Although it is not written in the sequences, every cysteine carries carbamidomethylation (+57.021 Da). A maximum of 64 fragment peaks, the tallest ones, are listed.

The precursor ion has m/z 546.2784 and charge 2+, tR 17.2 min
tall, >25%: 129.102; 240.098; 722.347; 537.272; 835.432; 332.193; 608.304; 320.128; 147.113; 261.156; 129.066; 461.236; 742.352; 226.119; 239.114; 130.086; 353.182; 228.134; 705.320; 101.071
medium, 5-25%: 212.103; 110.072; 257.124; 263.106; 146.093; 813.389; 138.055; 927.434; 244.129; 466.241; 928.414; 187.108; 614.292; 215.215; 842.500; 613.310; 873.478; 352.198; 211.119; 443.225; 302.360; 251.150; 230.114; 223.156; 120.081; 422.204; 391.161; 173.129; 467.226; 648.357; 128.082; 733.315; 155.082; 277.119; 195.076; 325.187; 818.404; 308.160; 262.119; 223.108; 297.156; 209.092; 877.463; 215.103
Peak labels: {"101.071": "a1+", "120.081": "imm F", "129.102": "y1-H2O+", "130.086": "y1-NH3+", "147.113": "y1+", "228.134": "internal LN", "239.114": "b2-H2O+", "240.098": "b2-NH3+", "244.129": "y2-NH3+", "257.124": "b2+", "261.156": "y2+", "262.119": "internal NF", "277.119": "internal FE", "332.193": "y3+", "352.198": "b3-H2O+", "353.182": "b3-NH3+", "391.161": "internal NFE", "443.225": "y4-H2O+", "461.236": "y4+", "466.241": "b4-H2O+", "467.226": "b4-NH3+", "537.272": "precursor-H2O++", "608.304": "y5+", "613.310": "b5-H2O+", "614.292": "b5-NH3+", "705.320": "y6-NH3+", "722.347": "y6+", "742.352": "b6-H2O+", "813.389": "b7-H2O+", "818.404": "y7-NH3+", "835.432": "y7+", "927.434": "b8-H2O+", "928.414": "b8-NH3+"}
Call: QQLNFEANK [0.99]
Modified residues: none
Calculated mass: 1090.5407 Da
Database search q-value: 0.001
Measured neutral mass: 1090.542 Da
Residues the ladder does not order: none

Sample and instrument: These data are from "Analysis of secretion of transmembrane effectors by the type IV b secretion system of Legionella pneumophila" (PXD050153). Organism: Legionella pneumophila. Protease used: trypsin. Mass spectrometer: Q Exactive. Fragmentation method: HCD.